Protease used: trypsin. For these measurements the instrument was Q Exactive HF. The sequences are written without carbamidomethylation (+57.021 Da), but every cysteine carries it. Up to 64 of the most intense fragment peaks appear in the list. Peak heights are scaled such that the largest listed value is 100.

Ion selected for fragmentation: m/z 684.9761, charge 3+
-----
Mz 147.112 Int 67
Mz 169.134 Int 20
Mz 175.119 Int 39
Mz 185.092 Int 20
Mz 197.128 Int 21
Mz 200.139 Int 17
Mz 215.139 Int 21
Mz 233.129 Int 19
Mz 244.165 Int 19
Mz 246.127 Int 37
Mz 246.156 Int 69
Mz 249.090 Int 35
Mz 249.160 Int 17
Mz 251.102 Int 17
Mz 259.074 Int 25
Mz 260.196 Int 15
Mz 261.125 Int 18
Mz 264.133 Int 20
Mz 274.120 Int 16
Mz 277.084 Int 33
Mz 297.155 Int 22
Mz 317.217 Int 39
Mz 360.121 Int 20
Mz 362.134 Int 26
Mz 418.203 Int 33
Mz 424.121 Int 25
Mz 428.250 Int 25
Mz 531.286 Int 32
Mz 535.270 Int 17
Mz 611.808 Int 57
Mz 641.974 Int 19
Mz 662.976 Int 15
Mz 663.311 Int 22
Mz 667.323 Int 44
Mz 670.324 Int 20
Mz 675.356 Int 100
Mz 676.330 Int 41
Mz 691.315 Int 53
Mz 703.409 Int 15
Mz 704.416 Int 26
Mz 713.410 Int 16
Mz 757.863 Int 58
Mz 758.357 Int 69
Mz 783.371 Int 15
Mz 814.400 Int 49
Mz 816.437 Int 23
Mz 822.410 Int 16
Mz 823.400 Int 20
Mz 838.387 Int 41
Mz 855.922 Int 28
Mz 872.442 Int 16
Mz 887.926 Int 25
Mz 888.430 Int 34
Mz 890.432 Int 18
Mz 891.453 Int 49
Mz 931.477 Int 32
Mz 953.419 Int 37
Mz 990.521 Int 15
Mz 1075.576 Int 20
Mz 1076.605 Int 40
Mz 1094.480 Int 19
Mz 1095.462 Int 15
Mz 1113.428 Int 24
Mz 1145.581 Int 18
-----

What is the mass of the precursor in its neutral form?
The value is 2051.906 Da, the product of (m/z − 1.00728) and 3.

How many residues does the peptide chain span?
18 residues in total.

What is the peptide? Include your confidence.
AKPAQPSPYCDFCLGDAR
How sure: strong

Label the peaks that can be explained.
175.119 (y1); 200.139 (b2); 246.156 (y2); 418.203 (y4); 531.286 (y5); 691.315 (y6); 838.387 (y7); 953.419 (y8)

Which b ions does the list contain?
b2.

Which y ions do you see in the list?
y1, y2, y4, y5, y6, y7 and y8.

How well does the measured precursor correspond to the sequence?
m/z calculated: 684.9804. Resulting error: -6.3 ppm.

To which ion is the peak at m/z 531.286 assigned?
At m/z 531.286: y5, corresponding to the last 5 residues (LGDAR), charge 1+.